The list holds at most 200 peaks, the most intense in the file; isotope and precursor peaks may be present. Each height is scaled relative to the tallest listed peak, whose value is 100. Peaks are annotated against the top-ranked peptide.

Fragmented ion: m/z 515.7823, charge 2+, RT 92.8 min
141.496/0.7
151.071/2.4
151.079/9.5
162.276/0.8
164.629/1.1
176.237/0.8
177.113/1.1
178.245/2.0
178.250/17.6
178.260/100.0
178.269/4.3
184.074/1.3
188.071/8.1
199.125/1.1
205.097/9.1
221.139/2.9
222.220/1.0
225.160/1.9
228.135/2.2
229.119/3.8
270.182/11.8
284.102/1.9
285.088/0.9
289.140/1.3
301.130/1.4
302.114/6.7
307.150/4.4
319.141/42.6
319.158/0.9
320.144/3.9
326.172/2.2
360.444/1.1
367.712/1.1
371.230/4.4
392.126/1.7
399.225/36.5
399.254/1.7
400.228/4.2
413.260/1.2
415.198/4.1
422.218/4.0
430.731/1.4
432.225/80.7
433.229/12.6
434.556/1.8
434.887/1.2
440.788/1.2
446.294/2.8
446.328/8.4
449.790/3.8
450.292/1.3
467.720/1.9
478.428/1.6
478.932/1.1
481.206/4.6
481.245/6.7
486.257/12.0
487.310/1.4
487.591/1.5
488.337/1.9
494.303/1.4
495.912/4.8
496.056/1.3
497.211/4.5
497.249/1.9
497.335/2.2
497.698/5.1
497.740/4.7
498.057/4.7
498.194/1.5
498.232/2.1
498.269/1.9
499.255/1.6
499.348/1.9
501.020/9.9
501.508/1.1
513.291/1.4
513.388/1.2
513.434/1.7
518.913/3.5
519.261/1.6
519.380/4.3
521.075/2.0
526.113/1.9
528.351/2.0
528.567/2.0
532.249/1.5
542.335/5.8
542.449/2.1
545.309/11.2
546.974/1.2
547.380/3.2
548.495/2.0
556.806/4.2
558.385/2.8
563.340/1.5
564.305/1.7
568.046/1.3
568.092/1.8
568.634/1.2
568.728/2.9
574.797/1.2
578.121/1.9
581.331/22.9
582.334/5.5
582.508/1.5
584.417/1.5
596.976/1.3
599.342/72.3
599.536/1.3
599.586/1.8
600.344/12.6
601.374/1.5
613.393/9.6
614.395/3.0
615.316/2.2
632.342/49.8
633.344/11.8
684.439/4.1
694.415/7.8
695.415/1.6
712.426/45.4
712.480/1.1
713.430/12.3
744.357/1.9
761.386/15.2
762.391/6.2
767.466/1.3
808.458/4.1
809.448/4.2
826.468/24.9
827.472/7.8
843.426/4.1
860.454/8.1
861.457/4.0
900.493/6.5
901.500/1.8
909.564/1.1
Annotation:
205.097 y1 +W
319.141 y2 +N
432.225 y3 +L
545.309 y4 +I
632.342 y5 +S
761.386 y6 +E
860.454 y7 +V
270.182 b3 +GIV
399.225 b4 +E
486.257 b5 +S
599.342 b6 +I
712.426 b7 +L
826.468 b8 +N
301.130 y2-18
302.114 y2-17
415.198 y3-17
615.316 y5-17
744.357 y6-17
843.426 y7-17
581.331 b6-18
694.415 b7-18
808.458 b8-18
809.448 b8-17
371.230 a4
228.135 internal LN
229.119 internal VE
320.144 y2 iso1
400.228 b4 iso1
433.229 y3 iso1
582.334 b6-18 iso1
600.344 b6 iso1
633.344 y5 iso1
695.415 b7-18 iso1
713.430 b7 iso1
762.391 y6 iso1
827.472 b8 iso1
861.457 y7 iso1
Candidate: GIVESILNW
P(correct): 0.99
Could also be: none close
Mods: none
Chemical formula: C48H75N11O14
Calculated monoisotopic mass: 1029.5495 Da
Precursor error: +0.5 ppm
Bond coverage: 7 of 8
Precursor neutral mass: 1029.550 Da
Stretches of unproven order: G1-I2

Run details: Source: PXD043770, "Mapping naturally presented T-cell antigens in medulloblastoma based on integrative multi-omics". The sample material stems from Homo sapiens. Recorded for this sample: material: brain tumor tissue; clinical group: medulloblastoma; extract: HLA class I immunoprecipitation (W6/32). Digestion protocol: none (no protease). Instrument: Orbitrap Fusion Lumos; fragmentation: CID.